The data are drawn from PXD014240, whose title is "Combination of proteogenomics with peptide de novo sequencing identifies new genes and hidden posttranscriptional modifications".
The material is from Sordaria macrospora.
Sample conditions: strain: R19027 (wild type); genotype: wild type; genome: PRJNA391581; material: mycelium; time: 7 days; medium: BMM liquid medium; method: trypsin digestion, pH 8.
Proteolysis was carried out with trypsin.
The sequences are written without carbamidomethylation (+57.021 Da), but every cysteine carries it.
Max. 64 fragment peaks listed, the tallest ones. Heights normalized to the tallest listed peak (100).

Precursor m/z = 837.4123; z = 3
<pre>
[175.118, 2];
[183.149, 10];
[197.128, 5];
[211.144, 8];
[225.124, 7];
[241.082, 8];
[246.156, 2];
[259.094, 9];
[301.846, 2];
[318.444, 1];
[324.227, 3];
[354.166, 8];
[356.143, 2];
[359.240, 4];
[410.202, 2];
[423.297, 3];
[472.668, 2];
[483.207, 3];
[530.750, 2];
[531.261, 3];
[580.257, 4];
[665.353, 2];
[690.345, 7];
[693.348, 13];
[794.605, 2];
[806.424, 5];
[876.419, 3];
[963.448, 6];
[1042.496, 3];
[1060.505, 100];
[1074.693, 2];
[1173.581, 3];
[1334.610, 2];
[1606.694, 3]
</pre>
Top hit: [-17.0265]-QLEEPLIVASNCLPSWSEDLAR
Conf.: 99%
Mods: cyclisation to pyroglutamate on the N-terminus | Formula: C110H172N28O37S | Mass error: -0.3 ppm | Intensity explained: 92% | Bonds covered: 14 of 21 | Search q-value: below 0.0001 | From protein: HECT-type E3 ubiquitin transferase (SMACR_00686, A0A8S8ZV61) | Order not fixed by the main ion series: Q1-L2, V8-C12, S17-D19
Fragment matches: 175.118 -> y1 | 183.149 -> int. PL-CO | 197.128 -> a2 | 211.144 -> int. PL | 225.124 -> b2 | 241.082 -> int. EE-H2O | 246.156 -> y2 | 259.094 -> int. EE | 324.227 -> int. PLI | 354.166 -> b3 | 356.143 -> int. EEP | 359.240 -> y3 | 423.297 -> int. PLIV | 483.207 -> b4 | 530.750 -> y9^2 | 580.257 -> b5 | 665.353 -> a6 | 690.345 -> y6 | 693.348 -> b6 | 806.424 -> b7 | 876.419 -> y7 | 963.448 -> y8 | 1042.496 -> y9-H2O | 1060.505 -> y9 | 1173.581 -> y10